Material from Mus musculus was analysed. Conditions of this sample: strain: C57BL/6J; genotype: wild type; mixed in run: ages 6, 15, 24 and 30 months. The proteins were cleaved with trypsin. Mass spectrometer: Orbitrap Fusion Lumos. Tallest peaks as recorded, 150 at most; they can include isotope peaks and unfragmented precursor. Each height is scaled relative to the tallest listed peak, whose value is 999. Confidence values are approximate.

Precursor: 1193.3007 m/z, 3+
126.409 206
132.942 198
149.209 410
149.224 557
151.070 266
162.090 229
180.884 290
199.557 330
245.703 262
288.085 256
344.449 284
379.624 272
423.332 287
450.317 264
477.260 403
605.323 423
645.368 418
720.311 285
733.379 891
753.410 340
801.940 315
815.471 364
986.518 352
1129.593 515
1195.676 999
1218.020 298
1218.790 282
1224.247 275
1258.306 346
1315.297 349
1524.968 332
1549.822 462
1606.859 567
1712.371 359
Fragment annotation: 645.368 is y7, 815.471 is y9 +GI, 1195.676 is y13, 1549.822 is y17, 1606.859 is y18 +G, 477.260 is b2 +[TMTpro]-GD, 605.323 is b4 +AG, 733.379 is b5 +Q, 753.410 is b10++, 801.940 is b11++ +P, 986.518 is b15++
Likeliest peptide: [TMTpro]-GDAGQPGEK[TMTpro]GPP[Oxidation]GAQGPP[Oxidation]GSP[Oxidation]GPLGIAGLTGAR 0.35
Observed mass: 3576.880 Da